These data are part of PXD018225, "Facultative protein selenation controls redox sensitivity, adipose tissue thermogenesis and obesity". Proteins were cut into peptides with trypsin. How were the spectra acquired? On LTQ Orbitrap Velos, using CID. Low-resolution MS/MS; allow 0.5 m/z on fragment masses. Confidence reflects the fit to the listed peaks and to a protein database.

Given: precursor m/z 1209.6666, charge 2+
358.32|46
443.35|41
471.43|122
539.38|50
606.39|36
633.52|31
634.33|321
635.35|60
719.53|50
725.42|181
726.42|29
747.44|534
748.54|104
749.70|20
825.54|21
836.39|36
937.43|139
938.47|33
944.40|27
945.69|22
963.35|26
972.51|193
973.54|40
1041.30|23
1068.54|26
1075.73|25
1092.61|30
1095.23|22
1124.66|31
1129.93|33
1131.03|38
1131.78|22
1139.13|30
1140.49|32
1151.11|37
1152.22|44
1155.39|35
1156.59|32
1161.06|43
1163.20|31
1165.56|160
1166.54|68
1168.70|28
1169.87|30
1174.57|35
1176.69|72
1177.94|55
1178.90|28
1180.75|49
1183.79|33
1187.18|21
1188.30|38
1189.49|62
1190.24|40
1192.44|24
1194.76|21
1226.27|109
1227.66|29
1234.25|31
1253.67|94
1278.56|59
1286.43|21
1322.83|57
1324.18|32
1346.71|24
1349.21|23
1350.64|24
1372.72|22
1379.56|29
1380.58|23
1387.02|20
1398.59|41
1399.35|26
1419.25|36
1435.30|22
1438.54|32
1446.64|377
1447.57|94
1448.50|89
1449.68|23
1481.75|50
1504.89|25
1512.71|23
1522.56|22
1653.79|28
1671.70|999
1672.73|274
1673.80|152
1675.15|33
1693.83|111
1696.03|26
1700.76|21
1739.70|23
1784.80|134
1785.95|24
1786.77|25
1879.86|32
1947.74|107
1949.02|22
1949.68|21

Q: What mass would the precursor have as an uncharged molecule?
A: Taking the proton mass 1.00728 off the m/z and then multiplying by 2 gives 2417.319 Da.

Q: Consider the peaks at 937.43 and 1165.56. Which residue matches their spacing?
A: Observed 228.13, residue mass 228.06, matched to cysteine (C) with N-ethylmaleimide.

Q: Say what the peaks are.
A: 539.38 -> y2 +YK[TMT6plex], 725.42 -> y4 +SV, 937.43 -> y6 +PD, 1165.56 -> y7 +C[Nethylmaleimide], 1278.56 -> y8 +L, 1446.64 -> y10 +PA, 1671.70 -> y12 +PQ, 836.39 -> y12^2+, 1784.80 -> y13 +L, 1947.74 -> y14 +Y, 471.43 -> b2 +[TMT6plex]-QI, 634.33 -> b3 +Y, 747.44 -> b4 +L, 972.51 -> b6 +PQ, 1253.67 -> b9 +PAL, 1481.75 -> b10 +C[Nethylmaleimide], 1693.83 -> b12 +PD, 1879.86 -> b14 +SV, 1653.79 -> y12-H2O, 443.35 -> a2, 606.39 -> a3, 635.35 -> b3 iso1, 726.42 -> y4 iso1, 748.54 -> b4 iso1, 938.47 -> y6 iso1, 973.54 -> b6 iso1, 1166.54 -> y7 iso1, 1447.57 -> y10 iso1, 1672.73 -> y12 iso1, 1785.95 -> y13 iso1

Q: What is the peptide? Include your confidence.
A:
  [TMT6plex]-QIYLPQPALC[Nethylmaleimide]PDSVYK[TMT6plex] - 0.99

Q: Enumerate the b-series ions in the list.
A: b2, b3, b4, b6, b9, b10, b12 and b14.